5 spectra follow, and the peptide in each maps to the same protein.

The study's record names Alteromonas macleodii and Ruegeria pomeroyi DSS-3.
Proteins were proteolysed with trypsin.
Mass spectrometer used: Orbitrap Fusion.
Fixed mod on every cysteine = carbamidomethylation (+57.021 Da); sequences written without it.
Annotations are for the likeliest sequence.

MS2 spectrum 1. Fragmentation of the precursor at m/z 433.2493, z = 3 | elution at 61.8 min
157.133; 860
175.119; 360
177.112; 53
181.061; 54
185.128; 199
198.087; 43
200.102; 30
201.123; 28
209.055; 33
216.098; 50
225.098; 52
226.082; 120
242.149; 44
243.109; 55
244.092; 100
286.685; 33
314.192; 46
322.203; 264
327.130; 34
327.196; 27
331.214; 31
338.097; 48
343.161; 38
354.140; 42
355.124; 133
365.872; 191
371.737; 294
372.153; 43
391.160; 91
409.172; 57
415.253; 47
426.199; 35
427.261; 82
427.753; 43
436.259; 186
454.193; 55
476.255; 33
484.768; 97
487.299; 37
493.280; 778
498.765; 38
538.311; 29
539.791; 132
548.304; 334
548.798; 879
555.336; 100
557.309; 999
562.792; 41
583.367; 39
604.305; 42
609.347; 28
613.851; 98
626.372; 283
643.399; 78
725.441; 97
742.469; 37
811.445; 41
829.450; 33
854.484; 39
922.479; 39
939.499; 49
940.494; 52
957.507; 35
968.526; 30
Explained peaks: 175.12 y1 +R; 286.69 y4^2+ +QLR; 643.40 y5 +A; 322.20 y5^2+; 742.47 y6 +V; 371.74 y6^2+; 436.26 y7^2+ +E; 493.28 y8^2+ +N; 557.31 y9^2+ +Q; 613.85 y10^2+ +L; 185.13 b2 +AL; 314.19 y2-17; 555.34 y4-17; 626.37 y5-17; 725.44 y6-17; 854.48 y7-17; 968.53 y8-17; 484.77 y8-17^2+; 548.30 y9-18^2+; 548.80 y9-17^2+; 157.13 a2; 200.10 int(AQ); 216.10 int(NE-28); 226.08 int(NE-18); 242.15 int(LQ); 243.11 int(QN); 244.09 int(NE); 343.16 int(NEV); 354.14 int(QNE-18); 372.15 int(QNE)
Sequence: ALQNEVAQLRR, firm, 99%

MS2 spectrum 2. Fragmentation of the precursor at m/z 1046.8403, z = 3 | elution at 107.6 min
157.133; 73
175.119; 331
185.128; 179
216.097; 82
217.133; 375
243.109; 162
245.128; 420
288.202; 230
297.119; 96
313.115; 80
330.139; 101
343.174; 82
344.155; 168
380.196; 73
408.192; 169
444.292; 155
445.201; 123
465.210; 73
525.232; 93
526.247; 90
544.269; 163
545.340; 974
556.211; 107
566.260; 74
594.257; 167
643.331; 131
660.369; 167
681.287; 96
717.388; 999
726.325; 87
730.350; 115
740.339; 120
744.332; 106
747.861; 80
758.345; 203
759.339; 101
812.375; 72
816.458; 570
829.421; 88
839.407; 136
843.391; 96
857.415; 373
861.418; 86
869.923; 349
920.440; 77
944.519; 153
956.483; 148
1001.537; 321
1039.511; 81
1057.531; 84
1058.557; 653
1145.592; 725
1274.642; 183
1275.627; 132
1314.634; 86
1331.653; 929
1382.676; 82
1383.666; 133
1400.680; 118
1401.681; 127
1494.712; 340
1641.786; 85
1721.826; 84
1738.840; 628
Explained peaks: 175.12 y1 +R; 288.20 y2 +I; 444.29 y4 +GV; 545.34 y5 +T; 660.37 y6 +D; 717.39 y7 +G; 816.46 y8 +V; 944.52 y9 +Q; 1001.54 y10 +G; 1058.56 y11 +G; 1145.59 y12 +S; 1274.64 y13 +E; 1331.65 y14 +G; 1494.71 y15 +Y; 747.86 y15^2+; 1641.79 y16 +F; 1738.84 y17 +P; 869.92 y17^2+; 920.44 y18^2+ +T; 185.13 b2 +IA; 758.35 b8; 857.42 b9 +V; 956.48 b10 +V; 1057.53 b11 +T; 1400.68 b14 +NQT; 1314.63 y14-17; 1721.83 y17-17; 861.42 y17-17^2+; 740.34 b8-18; 839.41 b9-18; 1039.51 b11-18; 1382.68 b14-18; 157.13 a2; 730.35 a8; 829.42 a9; 216.10 int(TN); 217.13 int(PF-28); 243.11 int(NQ); 245.13 int(PF); 330.14 int(SGGQ); 343.17 int(GWV); 344.16 int(TNQ); 408.19 int(PFY); 445.20 int(TNQT); 465.21 int(PFYG); 594.26 int(PFYGE); 681.29 int(PFYGES); 1401.68 b14 M+1
Sequence: IAEGGSGWVVTNQTPFYGESGGQVGDTGVIR, firm, 99%

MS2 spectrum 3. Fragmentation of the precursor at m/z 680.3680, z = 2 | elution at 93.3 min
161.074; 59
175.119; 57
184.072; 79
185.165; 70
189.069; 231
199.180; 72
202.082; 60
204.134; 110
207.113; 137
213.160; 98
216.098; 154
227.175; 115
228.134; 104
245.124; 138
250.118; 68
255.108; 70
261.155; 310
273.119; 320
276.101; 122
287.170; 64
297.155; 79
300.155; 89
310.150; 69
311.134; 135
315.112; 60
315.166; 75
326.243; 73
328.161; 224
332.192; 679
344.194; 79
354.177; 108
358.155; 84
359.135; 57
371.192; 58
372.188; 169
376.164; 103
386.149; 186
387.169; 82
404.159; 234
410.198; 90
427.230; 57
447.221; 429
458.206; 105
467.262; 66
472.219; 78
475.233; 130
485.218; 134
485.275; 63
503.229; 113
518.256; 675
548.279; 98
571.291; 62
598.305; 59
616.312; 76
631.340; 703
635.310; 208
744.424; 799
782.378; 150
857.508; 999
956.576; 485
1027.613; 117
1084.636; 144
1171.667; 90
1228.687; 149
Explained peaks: 204.13 y2 +GK; 261.16 y3 +G; 332.19 y4 +A; 447.22 y5 +D; 518.26 y6 +A; 631.34 y7 +I; 744.42 y8 +L; 857.51 y9 +L; 956.58 y10 +V; 1027.61 y11 +A; 1084.64 y12 +G; 1171.67 y13 +S; 1228.69 y14 +G; 189.07 b2 +MG; 276.10 b3 +S; 404.16 b5 +GA; 503.23 b6 +V; 616.31 b7 +L; 315.17 y4-17; 315.11 b4-18; 386.15 b5-18; 485.22 b6-18; 598.31 b7-18; 161.07 a2; 376.16 a5; 475.23 a6; 184.07 int(GSG-18); 185.17 int(VL-28); 199.18 int(LL-28); 202.08 int(GSG); 213.16 int(VL); 216.10 int(SGA); 227.18 int(LL); 228.13 int(GAV); 273.12 int(GSGA); 300.16 int(IAD); 326.24 int(VLL); 371.19 int(IADA)
Sequence: MGSGAVLLIADAGGK, firm, 99%

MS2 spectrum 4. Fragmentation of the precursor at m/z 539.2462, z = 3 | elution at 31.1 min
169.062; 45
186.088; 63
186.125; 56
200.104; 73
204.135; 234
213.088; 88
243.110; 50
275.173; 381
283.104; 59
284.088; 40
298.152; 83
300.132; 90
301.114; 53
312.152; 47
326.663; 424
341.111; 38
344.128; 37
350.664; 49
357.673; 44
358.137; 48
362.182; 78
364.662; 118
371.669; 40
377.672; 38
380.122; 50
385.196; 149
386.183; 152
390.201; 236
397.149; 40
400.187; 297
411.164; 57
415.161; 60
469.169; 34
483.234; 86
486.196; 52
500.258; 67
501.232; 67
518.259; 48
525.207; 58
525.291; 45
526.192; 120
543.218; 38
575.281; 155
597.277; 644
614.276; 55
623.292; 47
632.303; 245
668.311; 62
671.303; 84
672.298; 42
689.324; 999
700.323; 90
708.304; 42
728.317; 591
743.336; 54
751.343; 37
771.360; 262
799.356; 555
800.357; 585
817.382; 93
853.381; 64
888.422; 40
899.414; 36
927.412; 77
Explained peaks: 204.14 y2 +GK; 275.17 y3 +A; 390.20 y4 +D; 518.26 y5 +Q; 575.28 y6 +G; 632.30 y7 +G; 689.32 y8 +G; 817.38 y9 +Q; 888.42 y10 +A; 751.34 y16^2+; 385.20 b5; 597.28 b7 +PD; 728.32 b8 +M; 364.66 b8^2+; 799.36 b9 +A; 927.41 b10 +Q; 186.13 y2-18; 501.23 y5-17; 672.30 y8-17; 800.36 y9-17; 700.32 a8; 771.36 a9; 899.41 a10; 186.09 int(QG); 200.10 int(AQ); 213.09 int(PD); 243.11 int(QGG); 300.13 int(QGGG); 301.11 int(GQD); 344.13 int(PDM); 358.14 int(GGQD)
Sequence: GGGGRPDMAQGGGQDAGK, firm, 99%

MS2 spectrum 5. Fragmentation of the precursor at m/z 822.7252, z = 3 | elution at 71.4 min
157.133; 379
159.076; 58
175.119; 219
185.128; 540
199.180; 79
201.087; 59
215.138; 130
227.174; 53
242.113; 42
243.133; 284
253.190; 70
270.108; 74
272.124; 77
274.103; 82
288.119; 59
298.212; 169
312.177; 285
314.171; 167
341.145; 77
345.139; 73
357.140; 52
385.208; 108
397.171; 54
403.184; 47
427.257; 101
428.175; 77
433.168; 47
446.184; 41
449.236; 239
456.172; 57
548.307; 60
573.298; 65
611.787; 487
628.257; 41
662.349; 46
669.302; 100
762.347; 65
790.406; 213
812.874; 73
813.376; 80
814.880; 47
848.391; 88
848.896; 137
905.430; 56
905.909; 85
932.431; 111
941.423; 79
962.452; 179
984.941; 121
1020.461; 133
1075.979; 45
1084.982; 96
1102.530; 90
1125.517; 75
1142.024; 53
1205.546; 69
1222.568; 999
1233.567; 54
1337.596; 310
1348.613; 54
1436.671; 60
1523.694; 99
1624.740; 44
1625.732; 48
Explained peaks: 175.12 y1 +R; 312.18 y2 +H; 449.24 y3 +H; 548.31 y4 +V; 662.35 y5 +N; 790.41 y6 +Q; 905.43 y7 +D; 962.45 y8 +G; 1125.52 y9 +Y; 1222.57 y10 +P; 611.79 y10^2+; 1337.60 y11 +D; 669.30 y11^2+; 1436.67 y12 +V; 1523.69 y13 +S; 762.35 y13^2+; 1624.74 y14 +T; 812.87 y14^2+; 848.39 y15^2+ +A; 905.91 y16^2+ +D; 941.42 y17^2+ +A; 984.94 y18^2+ +S; 1020.46 y19^2+ +A; 1084.98 y20^2+ +E; 185.13 b2 +AL; 298.21 b3 +I; 427.26 b4 +E; 1205.55 y10-17; 1075.98 y20-18^2+; 157.13 a2; 159.08 int(AS); 199.18 int(LI-28); 201.09 int(EA); 215.14 int(IE-28); 227.17 int(LI); 243.13 int(IE); 270.11 int(EAS-18); 274.10 int(SAD); 288.12 int(EAS); 314.17 int(IEA); 345.14 int(ASAD); 403.18 int(TSVD); 433.17 int(DPYG); 813.38 y14^2+ M+1; 848.90 y15^2+ M+1; 1625.73 y14 M+1
Sequence: ALIEASADATSVDPYGDQNVHHR, firm, 99%

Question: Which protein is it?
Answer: Alanine--tRNA ligase (alaS, Q5LRU1, Ruegeria pomeroyi).

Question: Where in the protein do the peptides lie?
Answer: ALIEASADATSVDPYGDQNVHHR (251-273), IAEGGSGWVVTNQTPFYGESGGQVGDTGVIR (481-511), ALQNEVAQLRR (755-765), MGSGAVLLIADAGGK (813-827), GGGGRPDMAQGGGQDAGK (859-876).

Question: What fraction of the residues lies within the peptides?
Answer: They account for 98 of the protein's 890 residues (11%).